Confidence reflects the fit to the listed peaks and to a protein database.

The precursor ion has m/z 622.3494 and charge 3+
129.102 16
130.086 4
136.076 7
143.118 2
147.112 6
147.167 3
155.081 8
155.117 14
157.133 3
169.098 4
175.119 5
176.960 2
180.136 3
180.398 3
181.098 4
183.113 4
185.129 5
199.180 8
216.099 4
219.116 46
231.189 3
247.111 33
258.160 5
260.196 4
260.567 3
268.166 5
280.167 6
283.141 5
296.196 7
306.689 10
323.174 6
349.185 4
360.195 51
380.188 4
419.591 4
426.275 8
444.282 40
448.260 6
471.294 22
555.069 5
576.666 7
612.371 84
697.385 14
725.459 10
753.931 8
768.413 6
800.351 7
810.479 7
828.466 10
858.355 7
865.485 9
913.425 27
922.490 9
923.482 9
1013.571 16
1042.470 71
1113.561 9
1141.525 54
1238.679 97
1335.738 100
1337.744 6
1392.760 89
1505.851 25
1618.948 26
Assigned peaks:
y1 +K	147.112
y2 +L	260.196
y4 +PN	471.294
y8	828.466
y10 +GK	1013.571
y13 +PGA	1238.679
y14 +P	1335.738
y15 +G	1392.760
y16 +I	1505.851
y17 +L	1618.948
b2 +M[+15.9949]V	247.111
b3 +L	360.195
y1-H2O	129.102
y1-NH3	130.086
b2-CH4SO	183.113
b3-CH4SO	296.196
a2	219.116
GP internal	155.081
AP internal	169.098
IGP internal	268.166
APN internal	283.141
PPGA internal	323.174
Leading candidate: M[+15.9949]VLIGPPGAGKGTQAPNLK, 0.99
Molecular formula: C82H141N23O24S
Calculated mass: 1864.0241 Da
Mass error: +1.2 ppm
Share of listed intensity explained: 54%
Backbone bonds with an ion: 10 of 18
Organism: Candida albicans
Neutral mass: 1864.026 Da
Residues whose order the peaks leave open: M1-V2, P7-A9, G10-K11, G12-A15, P16-N17

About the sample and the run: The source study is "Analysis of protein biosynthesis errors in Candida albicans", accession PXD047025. The sample originates from Candida albicans. The sample: strain: T0; genotype: wild type; material: cells; medium: YPD; time: exponential phase (OD 1.0-1.5). Digestion was done with trypsin. Spectra were acquired on Q Exactive.